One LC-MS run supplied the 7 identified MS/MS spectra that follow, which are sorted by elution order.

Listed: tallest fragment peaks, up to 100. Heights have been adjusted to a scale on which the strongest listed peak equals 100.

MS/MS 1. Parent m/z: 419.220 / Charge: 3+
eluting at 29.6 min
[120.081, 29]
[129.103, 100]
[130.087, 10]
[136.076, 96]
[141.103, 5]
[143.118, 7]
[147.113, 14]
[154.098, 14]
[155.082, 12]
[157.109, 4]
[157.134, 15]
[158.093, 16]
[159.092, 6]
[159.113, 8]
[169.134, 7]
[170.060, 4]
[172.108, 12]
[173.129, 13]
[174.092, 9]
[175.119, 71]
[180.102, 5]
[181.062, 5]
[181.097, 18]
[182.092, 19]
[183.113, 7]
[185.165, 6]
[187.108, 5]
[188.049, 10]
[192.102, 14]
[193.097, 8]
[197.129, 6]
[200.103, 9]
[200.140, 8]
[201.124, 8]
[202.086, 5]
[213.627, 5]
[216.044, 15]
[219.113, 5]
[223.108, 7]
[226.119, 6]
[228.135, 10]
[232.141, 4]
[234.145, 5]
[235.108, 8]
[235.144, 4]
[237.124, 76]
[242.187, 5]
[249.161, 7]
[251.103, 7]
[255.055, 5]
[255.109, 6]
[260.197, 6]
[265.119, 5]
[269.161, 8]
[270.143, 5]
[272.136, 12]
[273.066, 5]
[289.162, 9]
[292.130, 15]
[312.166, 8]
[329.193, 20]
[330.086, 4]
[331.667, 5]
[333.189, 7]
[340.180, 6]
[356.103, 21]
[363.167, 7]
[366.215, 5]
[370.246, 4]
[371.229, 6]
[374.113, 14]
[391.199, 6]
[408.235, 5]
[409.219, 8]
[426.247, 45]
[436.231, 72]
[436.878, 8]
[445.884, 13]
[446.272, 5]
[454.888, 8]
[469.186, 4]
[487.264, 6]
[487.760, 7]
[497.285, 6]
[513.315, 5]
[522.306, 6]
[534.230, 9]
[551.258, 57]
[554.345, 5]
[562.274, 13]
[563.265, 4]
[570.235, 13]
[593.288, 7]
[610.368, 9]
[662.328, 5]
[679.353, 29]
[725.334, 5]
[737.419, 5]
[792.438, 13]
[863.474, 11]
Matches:
- TYQAIKDFNR: 99%
From protein: Acetyl-CoA carboxylase 1 (ACACA, Q13085)
Position in protein: 2026-2035
Taxon: Homo sapiens
Peak annotations: 120.08 imm(F); 136.08 imm(Y); 157.11 y1-H2O; 158.09 y1-NH3; 172.11 int. QA-CO; 175.12 y1; 200.10 int. QA; 237.12 a2; 242.19 int. IK; 265.12 b2; 272.14 y2-NH3; 289.16 y2; 292.13 int. YQ; 331.67 y5-NH3^2; 340.18 y5^2; 363.17 int. YQA; 391.20 int. KDF; 436.23 y3; 487.26 y8-H2O^2; 487.76 y8-NH3^2; 534.23 y4-NH3; 551.26 y4; 662.33 y5-NH3; 679.35 y5; 792.44 y6; 863.47 y7

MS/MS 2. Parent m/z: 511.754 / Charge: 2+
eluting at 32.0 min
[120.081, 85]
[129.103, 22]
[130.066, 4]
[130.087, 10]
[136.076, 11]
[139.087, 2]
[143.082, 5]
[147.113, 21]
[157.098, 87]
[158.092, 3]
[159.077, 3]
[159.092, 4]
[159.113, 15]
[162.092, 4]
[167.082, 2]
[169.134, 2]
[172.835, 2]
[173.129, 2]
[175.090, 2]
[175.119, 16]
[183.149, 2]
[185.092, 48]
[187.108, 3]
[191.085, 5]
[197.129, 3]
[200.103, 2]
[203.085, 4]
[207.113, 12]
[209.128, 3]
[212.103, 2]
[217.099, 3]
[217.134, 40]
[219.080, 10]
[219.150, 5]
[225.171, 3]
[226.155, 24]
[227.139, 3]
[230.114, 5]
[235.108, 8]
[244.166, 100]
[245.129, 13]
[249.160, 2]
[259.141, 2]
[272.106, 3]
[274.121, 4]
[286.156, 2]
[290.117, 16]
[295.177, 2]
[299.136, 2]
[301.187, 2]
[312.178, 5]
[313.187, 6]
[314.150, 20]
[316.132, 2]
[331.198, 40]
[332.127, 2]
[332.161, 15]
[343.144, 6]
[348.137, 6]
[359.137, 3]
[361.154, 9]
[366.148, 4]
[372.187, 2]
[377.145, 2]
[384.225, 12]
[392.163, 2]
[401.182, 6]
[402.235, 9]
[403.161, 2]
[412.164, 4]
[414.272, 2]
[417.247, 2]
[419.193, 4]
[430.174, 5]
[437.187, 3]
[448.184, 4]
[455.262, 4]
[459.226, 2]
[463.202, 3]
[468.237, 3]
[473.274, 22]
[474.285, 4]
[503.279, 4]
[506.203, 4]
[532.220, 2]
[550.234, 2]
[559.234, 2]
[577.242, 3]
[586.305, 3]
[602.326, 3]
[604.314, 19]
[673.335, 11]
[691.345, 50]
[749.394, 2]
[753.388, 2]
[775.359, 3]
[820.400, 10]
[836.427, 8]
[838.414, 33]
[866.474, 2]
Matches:
- SPFSMAASPK: 99%
From protein: Ubinuclein-2 (UBN2, Q6ZU65)
Position in protein: 1029-1038
Taxon: Homo sapiens
Peak annotations: 120.08 imm(F); 129.10 y1-H2O; 130.09 y1-NH3; 143.08 int. AA; 147.11 y1; 157.10 a2; 159.08 int. AS; 167.08 b2-H2O; 175.09 int. MA-CO; 185.09 b2; 191.09 int. SM-CO; 203.09 int. MA; 207.11 int. FS-CO; 212.10 int. AAS-H2O; 217.10 int. FS-H2O; 217.13 int. PF-CO; 219.08 int. SM; 226.16 y2-H2O; 227.14 y2-NH3; 230.11 int. AAS; 235.11 int. FS; 244.17 y2; 245.13 int. PF; 272.11 int. SMA-H2O; 274.12 int. MAA; 290.12 int. SMA; 313.19 y3-H2O; 314.15 b3-H2O; 331.20 y3; 332.16 b3; 348.14 int. FSM-H2O; 361.15 int. SMAA; 366.15 int. FSM; 384.23 y4-H2O; 401.18 b4-H2O; 402.24 y4; 419.19 b4; 437.19 int. FSMA; 455.26 y5-H2O; 463.20 int. PFSM; 468.24 y9^2; 473.27 y5; 532.22 b5-H2O; 550.23 b5; 586.31 y6-H2O; 604.31 y6; 673.34 y7-H2O; 691.35 y7; 820.40 y8-H2O; 838.41 y8

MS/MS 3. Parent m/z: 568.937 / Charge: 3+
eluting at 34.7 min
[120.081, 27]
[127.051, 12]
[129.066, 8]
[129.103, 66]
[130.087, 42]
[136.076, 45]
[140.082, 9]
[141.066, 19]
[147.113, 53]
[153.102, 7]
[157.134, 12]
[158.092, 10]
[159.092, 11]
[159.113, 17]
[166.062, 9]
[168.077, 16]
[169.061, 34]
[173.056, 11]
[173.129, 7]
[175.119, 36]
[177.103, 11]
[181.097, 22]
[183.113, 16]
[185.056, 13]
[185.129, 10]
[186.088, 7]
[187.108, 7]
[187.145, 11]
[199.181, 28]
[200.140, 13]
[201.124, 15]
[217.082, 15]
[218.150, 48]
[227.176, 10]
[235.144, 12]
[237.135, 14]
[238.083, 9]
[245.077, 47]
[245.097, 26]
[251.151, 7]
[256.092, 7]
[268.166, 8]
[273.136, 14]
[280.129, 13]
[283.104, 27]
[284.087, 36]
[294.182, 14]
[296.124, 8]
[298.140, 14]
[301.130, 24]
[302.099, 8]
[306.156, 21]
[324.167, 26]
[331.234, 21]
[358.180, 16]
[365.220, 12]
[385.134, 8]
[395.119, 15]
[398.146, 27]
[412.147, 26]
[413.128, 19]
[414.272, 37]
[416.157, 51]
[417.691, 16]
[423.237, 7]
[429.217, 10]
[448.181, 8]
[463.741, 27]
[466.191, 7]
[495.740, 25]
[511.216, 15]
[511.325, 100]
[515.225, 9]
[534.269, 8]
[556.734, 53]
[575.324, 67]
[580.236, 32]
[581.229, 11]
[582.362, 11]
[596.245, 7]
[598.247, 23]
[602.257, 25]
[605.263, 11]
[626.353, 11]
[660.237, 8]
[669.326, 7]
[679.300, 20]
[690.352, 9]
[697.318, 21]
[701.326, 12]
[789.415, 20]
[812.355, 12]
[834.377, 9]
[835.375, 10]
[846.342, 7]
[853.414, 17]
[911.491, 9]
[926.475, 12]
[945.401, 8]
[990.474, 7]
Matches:
- QGDEVSVHYDPM[Oxidation]IAK: 99%
From protein: Methylcrotonoyl-CoA carboxylase subunit alpha, mitochondrial (MCCC1, Q96RQ3)
Position in protein: 422-436
Taxon: Homo sapiens
Peak annotations: 129.10 y1-H2O; 130.09 y1-NH3; 136.08 imm(Y); 147.11 y1; 158.09 a2; 168.08 b2-H2O; 169.06 b2-NH3; 186.09 b2; 200.14 y2-H2O; 201.12 y2-NH3; 218.15 y2; 283.10 b3-H2O; 284.09 b3-NH3; 302.10 int. GDE; 306.16 int. SVH-H2O; 324.17 int. SVH; 331.23 y3; 358.18 int. PM[Oxidation]I; 412.15 b4-H2O; 413.13 b4-NH3; 414.27 y4-CH4SO; 416.16 int. HYD; 417.69 b8-H2O^2; 423.24 int. VSVH; 429.22 int. PM[Oxidation]IA; 463.74 y8-CH4SO^2; 495.74 y8^2; 511.22 b5-H2O; 511.33 y5-CH4SO; 515.23 int. VHYD; 556.73 b10-H2O^2; 575.32 y5; 598.25 b6-H2O; 605.26 b11-H2O^2; 626.35 y6-CH4SO; 690.35 y6; 697.32 b7-H2O; 789.42 y7-CH4SO; 834.38 b8-H2O; 853.41 y7; 926.48 y8-CH4SO; 990.47 y8

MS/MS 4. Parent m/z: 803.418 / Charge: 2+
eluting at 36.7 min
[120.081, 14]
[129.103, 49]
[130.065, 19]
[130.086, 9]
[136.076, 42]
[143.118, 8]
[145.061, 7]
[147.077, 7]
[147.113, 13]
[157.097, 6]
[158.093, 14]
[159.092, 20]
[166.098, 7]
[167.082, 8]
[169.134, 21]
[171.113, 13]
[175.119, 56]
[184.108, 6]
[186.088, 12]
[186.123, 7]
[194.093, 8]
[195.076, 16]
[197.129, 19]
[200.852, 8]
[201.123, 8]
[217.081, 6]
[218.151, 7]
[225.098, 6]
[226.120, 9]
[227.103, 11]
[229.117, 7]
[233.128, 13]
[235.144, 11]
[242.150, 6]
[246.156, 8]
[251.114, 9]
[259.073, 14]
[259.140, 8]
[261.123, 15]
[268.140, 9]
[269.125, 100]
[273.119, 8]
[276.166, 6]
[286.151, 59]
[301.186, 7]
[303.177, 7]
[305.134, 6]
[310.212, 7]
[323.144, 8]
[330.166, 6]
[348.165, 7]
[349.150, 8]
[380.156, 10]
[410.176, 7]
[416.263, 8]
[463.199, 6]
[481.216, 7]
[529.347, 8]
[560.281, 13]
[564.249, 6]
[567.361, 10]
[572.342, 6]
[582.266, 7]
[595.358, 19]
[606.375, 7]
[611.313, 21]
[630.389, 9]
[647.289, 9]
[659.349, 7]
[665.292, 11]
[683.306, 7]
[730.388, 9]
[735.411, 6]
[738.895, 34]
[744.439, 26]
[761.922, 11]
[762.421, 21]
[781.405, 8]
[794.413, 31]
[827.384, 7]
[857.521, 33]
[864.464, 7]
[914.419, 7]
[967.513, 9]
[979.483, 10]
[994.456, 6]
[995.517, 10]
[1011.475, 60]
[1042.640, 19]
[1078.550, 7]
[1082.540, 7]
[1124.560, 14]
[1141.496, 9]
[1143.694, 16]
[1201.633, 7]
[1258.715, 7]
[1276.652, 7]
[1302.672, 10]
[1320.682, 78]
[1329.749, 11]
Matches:
- ERPVLPSSESFTTR: 99%
From protein: Nuclear receptor coactivator 2 (NCOA2, Q15596)
Position in protein: 260-273
Taxon: Homo sapiens
Peak annotations: 120.08 imm(F); 158.09 y1-NH3; 169.13 int. PV-CO; 175.12 y1; 197.13 int. PV; 217.08 int. SE; 259.14 y2-NH3; 268.14 b2-H2O; 269.13 b2-NH3; 276.17 y2; 286.15 b2; 310.21 int. PVL; 567.36 a5; 595.36 b5; 611.31 y5; 730.39 y13-NH3^2; 738.90 y13^2; 762.42 b7-NH3; 794.41 precursor-H2O^2; 827.38 y7; 914.42 y8; 994.46 y9-NH3; 995.52 b9; 1011.48 y9; 1082.54 b10; 1124.56 y10; 1302.67 y12-H2O; 1320.68 y12

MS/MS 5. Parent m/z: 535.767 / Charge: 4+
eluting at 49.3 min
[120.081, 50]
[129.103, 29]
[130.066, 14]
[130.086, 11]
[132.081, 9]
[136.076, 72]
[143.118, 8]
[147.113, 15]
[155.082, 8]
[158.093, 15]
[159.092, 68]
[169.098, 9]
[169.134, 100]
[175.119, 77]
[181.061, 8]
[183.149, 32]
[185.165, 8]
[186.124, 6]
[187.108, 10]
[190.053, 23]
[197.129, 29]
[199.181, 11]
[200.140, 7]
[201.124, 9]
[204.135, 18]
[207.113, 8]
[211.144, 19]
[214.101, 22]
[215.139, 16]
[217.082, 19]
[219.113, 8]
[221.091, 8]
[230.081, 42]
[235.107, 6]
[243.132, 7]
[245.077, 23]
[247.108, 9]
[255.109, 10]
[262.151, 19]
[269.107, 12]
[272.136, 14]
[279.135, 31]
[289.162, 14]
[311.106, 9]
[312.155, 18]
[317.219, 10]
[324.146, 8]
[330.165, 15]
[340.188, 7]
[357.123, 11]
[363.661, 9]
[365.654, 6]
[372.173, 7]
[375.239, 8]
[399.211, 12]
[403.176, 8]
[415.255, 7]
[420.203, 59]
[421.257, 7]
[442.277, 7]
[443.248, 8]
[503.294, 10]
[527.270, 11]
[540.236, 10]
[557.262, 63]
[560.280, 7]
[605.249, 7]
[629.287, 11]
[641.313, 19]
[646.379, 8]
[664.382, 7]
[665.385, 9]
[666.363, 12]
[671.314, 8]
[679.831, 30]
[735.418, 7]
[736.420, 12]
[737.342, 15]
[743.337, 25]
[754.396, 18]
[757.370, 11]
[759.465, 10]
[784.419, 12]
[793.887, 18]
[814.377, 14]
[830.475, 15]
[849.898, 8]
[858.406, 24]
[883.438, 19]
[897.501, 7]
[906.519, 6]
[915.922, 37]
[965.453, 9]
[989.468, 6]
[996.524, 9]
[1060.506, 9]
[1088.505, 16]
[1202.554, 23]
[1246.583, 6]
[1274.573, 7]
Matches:
- IPVDEIDRPGSFAWHMNR: 99%
From protein: Calcineurin-binding protein cabin-1 (CABIN1, Q9Y6J0)
Position in protein: 1587-1604
Taxon: Homo sapiens
Peak annotations: 120.08 imm(F); 155.08 int. PG; 158.09 y1-NH3; 159.09 imm(W); 169.13 int. PV-CO; 175.12 y1; 183.15 a2; 197.13 int. PV; 207.11 int. SF-CO; 211.14 b2; 215.14 int. EI-CO; 217.08 int. DE-CO; 219.11 int. FA; 235.11 int. SF; 243.13 int. EI; 245.08 int. DE; 269.11 int. HM; 272.14 int. DR; 279.14 y4^2; 289.16 y2; 312.16 int. PVD; 324.15 int. WH; 363.66 y5-NH3^2; 372.17 y5^2; 403.18 y3-NH3; 420.20 y3; 540.24 y4-NH3; 557.26 y4; 671.31 y11-NH3^2; 679.83 y11^2; 737.34 y12^2; 743.34 y5; 793.89 y13^2; 814.38 y6; 849.90 y14-NH3^2; 858.41 y14^2; 915.92 y15^2; 965.45 y16^2; 1202.55 y10

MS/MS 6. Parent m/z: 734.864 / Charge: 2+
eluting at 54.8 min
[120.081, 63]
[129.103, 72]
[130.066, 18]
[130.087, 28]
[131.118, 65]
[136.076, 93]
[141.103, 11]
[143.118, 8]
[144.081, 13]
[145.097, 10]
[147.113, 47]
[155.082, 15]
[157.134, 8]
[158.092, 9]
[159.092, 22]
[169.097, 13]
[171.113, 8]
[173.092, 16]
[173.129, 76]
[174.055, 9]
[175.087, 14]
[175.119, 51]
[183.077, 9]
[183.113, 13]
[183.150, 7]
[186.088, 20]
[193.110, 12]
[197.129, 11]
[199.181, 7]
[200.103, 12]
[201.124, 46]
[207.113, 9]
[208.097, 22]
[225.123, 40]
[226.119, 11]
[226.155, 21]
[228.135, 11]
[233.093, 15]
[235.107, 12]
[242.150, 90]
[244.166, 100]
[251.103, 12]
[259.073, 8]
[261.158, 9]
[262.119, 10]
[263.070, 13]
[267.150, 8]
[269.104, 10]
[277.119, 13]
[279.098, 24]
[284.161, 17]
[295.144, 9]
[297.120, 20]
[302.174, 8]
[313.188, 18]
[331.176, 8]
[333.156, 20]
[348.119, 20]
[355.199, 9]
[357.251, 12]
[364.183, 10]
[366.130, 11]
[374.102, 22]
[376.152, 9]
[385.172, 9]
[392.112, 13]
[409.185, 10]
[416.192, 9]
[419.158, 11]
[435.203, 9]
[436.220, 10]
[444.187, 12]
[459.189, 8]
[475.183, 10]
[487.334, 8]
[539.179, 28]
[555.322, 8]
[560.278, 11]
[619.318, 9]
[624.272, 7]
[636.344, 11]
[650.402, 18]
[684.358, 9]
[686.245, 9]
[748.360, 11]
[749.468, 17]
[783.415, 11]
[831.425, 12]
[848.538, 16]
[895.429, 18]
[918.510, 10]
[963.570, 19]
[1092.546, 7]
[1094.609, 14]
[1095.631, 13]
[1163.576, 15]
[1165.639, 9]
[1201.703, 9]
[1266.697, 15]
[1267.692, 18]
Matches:
- LQANFFEM[Oxidation]DIPK: 99%
From protein: Protein argonaute-2 (AGO2, Q9UKV8)
Position in protein: 40-51
Taxon: Homo sapiens
Peak annotations: 120.08 imm(F); 129.10 y1-H2O; 130.09 y1-NH3; 147.11 y1; 225.12 b2-NH3; 226.16 y2-H2O; 242.15 b2; 244.17 y2; 313.19 b3; 333.16 int. ANF; 357.25 y3; 374.10 int. EM[Oxidation]D-H2O; 376.15 int. M[Oxidation]DI; 392.11 int. EM[Oxidation]D; 409.19 int. NFF; 539.18 int. FEM[Oxidation]D; 619.32 y5; 684.36 y6-CH4SO; 748.36 y6; 831.43 y7-CH4SO; 895.43 y7; 1092.55 y9-CH4SO; 1163.58 y10-CH4SO
Likely interfering peptide: TVTAMDVVYALKR (2+, m/z 733.91): 175.12 y1; 201.12 b2; 302.17 b3; 487.33 y4; 650.40 y5; 749.47 y6; 848.54 y7; 963.57 y8; 1094.61 y9; 1165.64 y10; 1266.70 y11

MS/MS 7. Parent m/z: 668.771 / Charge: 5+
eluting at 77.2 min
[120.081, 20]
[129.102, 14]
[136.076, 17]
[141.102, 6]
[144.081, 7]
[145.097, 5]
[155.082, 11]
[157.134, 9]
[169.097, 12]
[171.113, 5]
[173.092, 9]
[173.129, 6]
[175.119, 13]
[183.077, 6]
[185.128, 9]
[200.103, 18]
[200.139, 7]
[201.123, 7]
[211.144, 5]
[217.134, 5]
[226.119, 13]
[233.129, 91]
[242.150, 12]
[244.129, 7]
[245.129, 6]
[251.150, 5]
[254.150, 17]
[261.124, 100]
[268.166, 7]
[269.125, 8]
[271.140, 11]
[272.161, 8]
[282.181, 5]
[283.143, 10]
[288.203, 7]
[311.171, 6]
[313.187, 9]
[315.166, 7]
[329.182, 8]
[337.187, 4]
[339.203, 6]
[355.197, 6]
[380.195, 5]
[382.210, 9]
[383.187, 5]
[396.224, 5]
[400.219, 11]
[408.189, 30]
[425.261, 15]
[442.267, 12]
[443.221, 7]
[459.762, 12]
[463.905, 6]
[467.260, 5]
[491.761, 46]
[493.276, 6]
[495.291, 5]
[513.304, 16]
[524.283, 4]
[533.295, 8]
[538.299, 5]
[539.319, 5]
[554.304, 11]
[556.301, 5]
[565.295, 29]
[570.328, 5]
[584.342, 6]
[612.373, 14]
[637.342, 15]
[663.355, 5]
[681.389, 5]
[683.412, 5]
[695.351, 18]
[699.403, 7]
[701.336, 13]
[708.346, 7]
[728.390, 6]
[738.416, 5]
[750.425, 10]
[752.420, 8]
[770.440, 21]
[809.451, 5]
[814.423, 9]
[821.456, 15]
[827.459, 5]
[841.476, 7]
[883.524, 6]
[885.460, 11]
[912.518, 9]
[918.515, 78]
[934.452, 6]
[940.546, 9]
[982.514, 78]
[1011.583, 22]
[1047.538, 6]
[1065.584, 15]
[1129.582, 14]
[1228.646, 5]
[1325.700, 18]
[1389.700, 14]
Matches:
- AKELAVSALGAIATAAQASLLPYFPAIM[Oxidation]EHLR: 99%
From protein: Importin-4 (IPO4, Q8TEX9)
Position in protein: 496-527
Taxon: Homo sapiens
Peak annotations: 120.08 imm(F); 136.08 imm(Y); 175.12 y1; 200.14 b2; 226.12 int. ATA-H2O; 242.15 int. ALG; 244.13 int. ATA; 254.15 int. SAL-H2O; 271.14 int. AAQ; 272.16 int. SAL; 282.18 int. PAI; 288.20 y2; 311.17 b3-H2O; 313.19 int. ALGA; 315.17 int. ATAA; 329.18 b3; 380.20 int. EHL; 400.22 int. QASL; 408.19 int. PYF; 425.26 y3; 442.27 b4; 459.76 y8-CH4SO^2; 463.91 y11^3; 491.76 y8^2; 495.29 b5-H2O; 513.30 b5; 533.30 y9-CH4SO^2; 554.30 y4; 565.30 y9^2; 612.37 b6; 637.34 y5-CH4SO; 663.36 y11-CH4SO^2; 681.39 b7-H2O; 695.35 y11^2; 699.40 b7; 701.34 y5; 750.43 y6-CH4SO; 770.44 b8; 814.42 y6; 883.52 b9; 885.46 y7; 918.52 y8-CH4SO; 940.55 b10; 982.51 y8; 1011.58 b11; 1065.58 y9-CH4SO; 1129.58 y9; 1228.65 y10-CH4SO; 1325.70 y11-CH4SO; 1389.70 y11

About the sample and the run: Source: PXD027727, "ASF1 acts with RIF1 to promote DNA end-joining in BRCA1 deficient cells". The material is from Homo sapiens. Recorded for this sample: strain: HEK293T; material: cells; genotype: overexpression of SFB-tagged ASF1A; treatment: bait: SFB-ASF1A; extract: tandem affinity purification. The digest was prepared with trypsin. Measured on Q Exactive HF (HCD).